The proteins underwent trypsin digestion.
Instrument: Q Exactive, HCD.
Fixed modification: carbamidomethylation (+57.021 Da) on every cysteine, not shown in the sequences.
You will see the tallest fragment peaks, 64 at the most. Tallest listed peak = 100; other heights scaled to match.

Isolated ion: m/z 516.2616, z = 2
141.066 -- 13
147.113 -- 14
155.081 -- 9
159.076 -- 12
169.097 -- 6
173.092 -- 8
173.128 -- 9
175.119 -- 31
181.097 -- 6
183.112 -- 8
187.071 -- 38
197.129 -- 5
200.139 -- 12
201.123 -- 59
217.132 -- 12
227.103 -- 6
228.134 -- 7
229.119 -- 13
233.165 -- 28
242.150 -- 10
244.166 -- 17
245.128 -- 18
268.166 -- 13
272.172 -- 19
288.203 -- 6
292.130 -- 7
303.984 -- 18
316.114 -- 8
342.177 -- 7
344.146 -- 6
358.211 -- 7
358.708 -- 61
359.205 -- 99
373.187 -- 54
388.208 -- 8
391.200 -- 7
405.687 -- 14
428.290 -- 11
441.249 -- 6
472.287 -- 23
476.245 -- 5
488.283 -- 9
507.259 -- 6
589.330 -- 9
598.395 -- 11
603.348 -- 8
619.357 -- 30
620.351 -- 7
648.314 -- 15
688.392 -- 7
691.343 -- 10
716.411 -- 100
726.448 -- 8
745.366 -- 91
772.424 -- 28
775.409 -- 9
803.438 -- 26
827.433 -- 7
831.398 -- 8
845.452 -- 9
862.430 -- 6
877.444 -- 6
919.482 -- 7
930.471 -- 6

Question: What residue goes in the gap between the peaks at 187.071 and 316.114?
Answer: Delta = 129.043; match: glutamate (E) (residue mass 129.043).

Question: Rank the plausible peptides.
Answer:
1. ADEPFIPSR [99%]

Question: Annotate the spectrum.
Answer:
mz,ion
175.119,y_1
359.205,y_3
472.287,y_4
619.357,y_5
716.411,y_6
358.708,y_6^2
845.452,y_7
187.071,b_2
316.114,b_3
245.128,y_2-NH3
342.177,y_3-NH3
228.134,y_4-NH3^2
827.433,y_7-H2O
159.076,a_2
507.259,precursor-H2O^2
358.211,int PFI

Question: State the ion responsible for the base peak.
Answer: The peak at m/z 716.411 is y_6: the last 6 residues (PFIPSR), charge 1+.